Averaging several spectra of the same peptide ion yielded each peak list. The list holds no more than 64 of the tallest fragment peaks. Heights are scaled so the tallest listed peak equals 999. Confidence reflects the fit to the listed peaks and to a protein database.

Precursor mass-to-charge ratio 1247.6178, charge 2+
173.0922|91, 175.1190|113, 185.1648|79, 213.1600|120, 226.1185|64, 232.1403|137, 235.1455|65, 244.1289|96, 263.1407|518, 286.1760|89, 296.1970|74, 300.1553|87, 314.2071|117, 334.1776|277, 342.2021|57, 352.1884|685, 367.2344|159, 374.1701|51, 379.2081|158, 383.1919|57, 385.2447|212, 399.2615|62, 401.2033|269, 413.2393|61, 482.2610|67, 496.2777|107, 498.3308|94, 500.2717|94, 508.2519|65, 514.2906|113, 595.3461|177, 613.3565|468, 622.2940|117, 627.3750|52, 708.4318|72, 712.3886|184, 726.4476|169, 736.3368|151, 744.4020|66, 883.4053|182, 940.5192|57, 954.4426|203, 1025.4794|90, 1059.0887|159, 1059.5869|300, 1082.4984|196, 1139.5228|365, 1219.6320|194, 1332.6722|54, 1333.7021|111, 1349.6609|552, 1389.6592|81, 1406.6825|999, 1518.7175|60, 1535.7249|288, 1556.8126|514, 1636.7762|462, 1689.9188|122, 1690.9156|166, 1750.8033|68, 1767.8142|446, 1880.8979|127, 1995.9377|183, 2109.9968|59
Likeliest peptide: IVTALDIMTEGPLGGAAFN[Deamidated]NEFGR
Posterior probability: 0.80
Next best: IVTALDIMTEGPLGGAAFNN[Deamidated]EFGR (confidence 0.10)
Positional isomers that this scan does not fully resolve.
What each peak is (top candidate):
173.0922|91 "?", 175.1190|113 "y_1", 185.1648|79 "a_2", 213.1600|120 "b_2", 226.1185|64 "?", 232.1403|137 "y_2", 235.1455|65 "?", 244.1289|96 "?", 263.1407|518 "?", 286.1760|89 "internal TAL", 296.1970|74 "b_3-H2O", 300.1553|87 "internal ALD", 314.2071|117 "b_3", 334.1776|277 "?", 342.2021|57 "internal LDI", 352.1884|685 "?", 367.2344|159 "b_4-H2O", 374.1701|51 "?", 379.2081|158 "y_3", 383.1919|57 "?", 385.2447|212 "b_4", 399.2615|62 "?", 401.2033|269 "internal TALD", 413.2393|61 "internal ALDI", 482.2610|67 "?", 496.2777|107 "?", 498.3308|94 "b_5", 500.2717|94 "?", 508.2519|65 "y_4", 514.2906|113 "?", 595.3461|177 "b_6-H2O", 613.3565|468 "b_6", 622.2940|117 "y_5", 627.3750|52 "?", 708.4318|72 "b_7-H2O", 712.3886|184 "?", 726.4476|169 "?", 736.3368|151 "?", 744.4020|66 "?", 883.4053|182 "?", 940.5192|57 "b_9-H2O", 954.4426|203 "?", 1025.4794|90 "?", 1059.0887|159 "?", 1059.5869|300 "?", 1082.4984|196 "y_21-NH3++", 1139.5228|365 "?", 1219.6320|194 "?", 1332.6722|54 "?", 1333.7021|111 "?", 1349.6609|552 "?", 1389.6592|81 "y_14-H2O", 1406.6825|999 "?", 1518.7175|60 "?", 1535.7249|288 "?", 1556.8126|514 "?", 1636.7762|462 "?", 1689.9188|122 "?", 1690.9156|166 "?", 1750.8033|68 "?", 1767.8142|446 "?", 1880.8979|127 "?", 1995.9377|183 "?", 2109.9968|59 "y_20"

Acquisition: Derived from Escherichia coli. Fragmentation: HCD.